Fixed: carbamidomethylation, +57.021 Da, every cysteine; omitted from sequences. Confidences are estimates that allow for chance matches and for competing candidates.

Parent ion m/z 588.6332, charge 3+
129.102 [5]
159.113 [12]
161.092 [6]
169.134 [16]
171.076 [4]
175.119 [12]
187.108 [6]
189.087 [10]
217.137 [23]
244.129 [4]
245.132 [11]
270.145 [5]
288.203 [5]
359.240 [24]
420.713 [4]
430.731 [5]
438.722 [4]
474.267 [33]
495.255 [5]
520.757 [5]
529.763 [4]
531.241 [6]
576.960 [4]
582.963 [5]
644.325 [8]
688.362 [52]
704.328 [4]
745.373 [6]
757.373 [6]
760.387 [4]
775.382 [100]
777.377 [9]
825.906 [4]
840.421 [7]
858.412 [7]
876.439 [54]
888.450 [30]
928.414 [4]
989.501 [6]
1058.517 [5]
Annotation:
175.119,y1 +R
288.203,y2 +I
359.240,y3 +A
474.267,y4 +D
688.362,y6 +VD
876.439,y8 +TS
438.722,y8++
760.387,y14++
825.906,y15++ +M
245.132,b2 +IM
704.328,b6
888.450,b8 +AI
989.501,b9 +T
495.255,b9++
1058.517,b10-H2O
529.763,b10-H2O++
217.137,a2
582.963,precursor-NH3+++
159.113,int. SV-CO
161.092,int. TS-CO
171.076,int. TS-H2O
187.108,int. SV
189.087,int. TS
244.129,int. DK
Candidates:
1) IMDKSEAITSVDDAIR, almost certain
Formula: C73H126N20O28S | Calculated mass: 1762.8771 Da | Precursor mass error: +0.4 ppm | Explained intensity: 63% | Protein's organism: Homo sapiens | Order not shown by the fragments: D3-E6, A7-I8, V11-D12

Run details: The sample originates from Homo sapiens. Spectra were acquired by HCD fragmentation.